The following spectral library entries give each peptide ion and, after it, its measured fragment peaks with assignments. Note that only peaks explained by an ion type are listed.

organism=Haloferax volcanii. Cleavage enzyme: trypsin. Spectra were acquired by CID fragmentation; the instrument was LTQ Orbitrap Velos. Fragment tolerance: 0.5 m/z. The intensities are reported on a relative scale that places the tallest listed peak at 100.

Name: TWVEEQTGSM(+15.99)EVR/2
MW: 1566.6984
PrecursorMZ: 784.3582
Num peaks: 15
288.1 54 b2
550.2 39 y4
627.3 44 b5-H2O
641.0 37 y11 2+
694.4 100 y6
695.3 55 y6 M+1
775.4 52 precursor-H2O 2+
795.5 56 y7
923.5 64 y8
931.4 38 b8
1052.5 78 y9
1053.6 36 y9 M+1
1181.5 84 y10
1280.7 64 y11
1393.6 52 b12
Assignment confidence: very strong, 99%

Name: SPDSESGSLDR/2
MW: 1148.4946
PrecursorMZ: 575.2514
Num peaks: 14
300.1 13 b3
516.0 17 b5
529.3 10 y5-H2O
530.3 14 y5-NH3
531.6 47 y10 2+
547.3 34 y5
566.4 100 precursor-H2O 2+
634.3 57 y6
635.3 16 y6 M+1
719.3 22 a8
763.3 25 y7
850.4 26 y8
965.4 19 y9
966.4 11 y9 M+1
Assignment confidence: strong, 90%

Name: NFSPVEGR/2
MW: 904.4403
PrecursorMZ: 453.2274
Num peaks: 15
232.1 2 y2
234.1 32 a2
245.1 2 b2-NH3
262.1 42 b2
279.1 5 y5 2+
322.6 3 y6 2+
331.2 2 b3-H2O
349.1 14 b3
361.1 2 y3
396.2 2 y7 2+
444.2 79 precursor-H2O 2+
545.3 3 b5
557.3 51 y5
626.4 2 y6-H2O
644.3 100 y6
Assignment confidence: very strong, 99%

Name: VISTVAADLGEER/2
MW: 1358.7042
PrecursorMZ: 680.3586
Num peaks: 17
433.2 5 y3
482.4 7 b5-H2O
490.2 12 y4
500.3 5 b5
553.4 5 b6-H2O
571.3 7 b6
603.3 4 y5
642.4 4 b7
671.0 100 precursor-H2O 2+
718.4 10 y6
789.5 14 y7
852.6 6 b9-H2O
860.4 34 y8
861.4 8 y8 M+1
959.5 5 y9
1060.4 4 y10
1147.6 12 y11
Assignment confidence: very strong, 99%

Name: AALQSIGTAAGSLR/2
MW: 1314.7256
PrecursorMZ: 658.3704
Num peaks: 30
375.2 4 y3
384.3 5 b4
432.2 22 y4
453.2 4 b5-H2O
471.3 5 b5
503.3 21 y5
530.7 7 y11 2+
566.3 16 b6-H2O
574.4 14 y6
578.4 8 y12-H2O 2+
584.3 24 b6
587.4 14 y12 2+
623.3 3 b7-H2O
649.4 26 precursor-H2O 2+
675.4 20 y7
676.4 3 y7 M+1
714.5 10 a8 or y8-H2O
724.5 3 b8-H2O
732.4 100 y8
733.5 9 y8 M+1
742.4 6 b8
795.5 8 b9-H2O
813.5 8 b9
845.5 19 y9
866.5 7 b10-H2O
884.5 12 b10
914.4 5 y10-H2O
932.6 27 y10
933.5 4 y10 M+1
1060.6 6 y11
Assignment confidence: very strong, 99%